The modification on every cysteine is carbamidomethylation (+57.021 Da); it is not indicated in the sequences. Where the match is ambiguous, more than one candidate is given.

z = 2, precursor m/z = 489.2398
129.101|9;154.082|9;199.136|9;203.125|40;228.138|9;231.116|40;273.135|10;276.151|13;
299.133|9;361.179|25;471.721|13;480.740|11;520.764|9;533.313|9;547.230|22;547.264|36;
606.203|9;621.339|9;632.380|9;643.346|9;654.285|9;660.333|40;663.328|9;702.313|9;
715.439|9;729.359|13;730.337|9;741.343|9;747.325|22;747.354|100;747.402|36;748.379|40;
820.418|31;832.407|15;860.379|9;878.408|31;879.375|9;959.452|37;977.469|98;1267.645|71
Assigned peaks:
361.179  y3
660.333  y6
747.354  y7
878.408  y8
231.116  b2
729.359  y7-H2O
730.337  y7-NH3
860.379  y8-H2O
203.125  a2
977.469  p
Match: VMSLADGER (prob. 0.98)
Modifications: none
Calculated mass: 976.4648 Da
Intensity explained: 44%
Backbone bonds with an ion: 4 of 8
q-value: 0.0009
Source protein: Cell division control protein 42 (D915_004684, A0A4E0S1H8)
Taxon: Fasciola hepatica
Measured neutral mass: 976.465 Da
Order not fixed by the main ion series: L4-D6, G7-R9

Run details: Taxonomy: Fasciola hepatica. Sample conditions: material: extracellular vesicles from excretory-secretory products; time: adult stage, 5 h culture; extract: gravity flow dialysis isolation. The proteins were cleaved with trypsin.